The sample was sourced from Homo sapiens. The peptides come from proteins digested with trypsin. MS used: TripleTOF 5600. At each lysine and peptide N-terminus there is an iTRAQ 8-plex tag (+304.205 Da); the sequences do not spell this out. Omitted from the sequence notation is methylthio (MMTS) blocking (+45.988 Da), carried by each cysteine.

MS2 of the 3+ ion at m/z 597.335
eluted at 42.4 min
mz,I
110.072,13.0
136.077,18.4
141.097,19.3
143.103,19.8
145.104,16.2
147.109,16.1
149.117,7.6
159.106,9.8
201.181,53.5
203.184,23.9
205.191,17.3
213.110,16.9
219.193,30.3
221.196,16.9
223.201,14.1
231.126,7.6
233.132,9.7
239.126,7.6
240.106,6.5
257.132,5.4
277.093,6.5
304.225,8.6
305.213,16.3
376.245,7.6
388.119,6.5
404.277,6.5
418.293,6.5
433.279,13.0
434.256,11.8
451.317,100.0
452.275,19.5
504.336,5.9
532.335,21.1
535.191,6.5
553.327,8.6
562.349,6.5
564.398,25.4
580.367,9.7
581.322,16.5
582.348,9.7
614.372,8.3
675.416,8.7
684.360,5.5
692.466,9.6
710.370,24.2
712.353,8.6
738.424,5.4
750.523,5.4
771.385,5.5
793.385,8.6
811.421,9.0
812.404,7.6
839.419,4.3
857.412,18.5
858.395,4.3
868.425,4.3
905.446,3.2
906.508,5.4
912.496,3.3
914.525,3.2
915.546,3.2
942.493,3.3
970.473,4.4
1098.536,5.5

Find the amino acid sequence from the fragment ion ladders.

The precursor ion (m/z 597.335, charge 3+) has a neutral mass of 1788.983 Da.

y series, read from the C-terminus, starting from water plus a proton (19.018):
y1 451.317: +432.299 = K(+304.21)
y2 564.398: +113.081 = L/I
y3 692.466: +128.068 = Q
What is left from the last y ion to MH+: 1097.52 = a stretch that the mass alone does not identify

The b ladder begins at 1.007 (a proton) and is read from the N-terminus:
b1 452.275: +451.268 = F with the terminal +304.21
b2 581.322: +129.047 = E
b3 710.370: +129.048 = E
b4 857.412: +147.042 = M(+15.99)
b6 1098.536: +241.124 = a gap that could be L/I + Q
The last b ion falls 673.44 short of MH+ minus water, which corresponds to a stretch that the mass alone does not identify

From these steps alone: FEEM[+15.9949][gap 241.124]QLK. Each L may be isoleucine.

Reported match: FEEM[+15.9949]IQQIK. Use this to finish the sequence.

- IQ: calculated 241.143, observed 241.124
Peptide mass: 1788.991 Da (calculated).

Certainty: 0.99
Interpreted peaks: y1 (451.32), y2 (564.40), y3 (692.47), b1 (452.28), b2 (581.32), b3 (710.37), b4 (857.41), b5 (970.47), b6 (1098.54), a2 (553.33), a5 (942.49), tag ion (305.21)